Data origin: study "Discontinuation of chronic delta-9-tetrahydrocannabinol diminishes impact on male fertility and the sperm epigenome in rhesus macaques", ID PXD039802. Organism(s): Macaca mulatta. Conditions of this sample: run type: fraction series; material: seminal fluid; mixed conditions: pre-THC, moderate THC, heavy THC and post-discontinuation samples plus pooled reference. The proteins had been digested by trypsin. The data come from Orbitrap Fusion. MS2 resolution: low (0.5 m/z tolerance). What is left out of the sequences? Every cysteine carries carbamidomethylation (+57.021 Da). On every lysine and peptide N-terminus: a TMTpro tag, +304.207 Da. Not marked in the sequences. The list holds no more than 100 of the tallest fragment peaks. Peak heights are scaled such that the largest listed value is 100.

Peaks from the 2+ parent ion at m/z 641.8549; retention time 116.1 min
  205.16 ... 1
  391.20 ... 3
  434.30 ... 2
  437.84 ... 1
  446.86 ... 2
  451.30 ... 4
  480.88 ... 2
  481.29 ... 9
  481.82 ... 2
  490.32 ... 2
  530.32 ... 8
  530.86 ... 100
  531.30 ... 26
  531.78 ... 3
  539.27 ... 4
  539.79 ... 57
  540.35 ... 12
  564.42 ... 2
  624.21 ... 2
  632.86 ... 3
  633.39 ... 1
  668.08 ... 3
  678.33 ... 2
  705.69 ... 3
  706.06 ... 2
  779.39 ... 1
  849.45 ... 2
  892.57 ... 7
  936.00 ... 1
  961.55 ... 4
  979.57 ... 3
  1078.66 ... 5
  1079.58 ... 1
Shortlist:
1. EPFTISVW (99%)
Mods: only the fixed ones; Calculated mass: 1281.6930 Da; Observed mass: 1281.695 Da
Explained peaks: 531.30 b2, 892.57 b5, 1078.66 b7, 961.55 b6-18, 979.57 b6, 632.86 p-18(2+), 391.20 y3, 434.30 b1, 779.39 b4, 1079.58 b7 M+1, 205.16 y1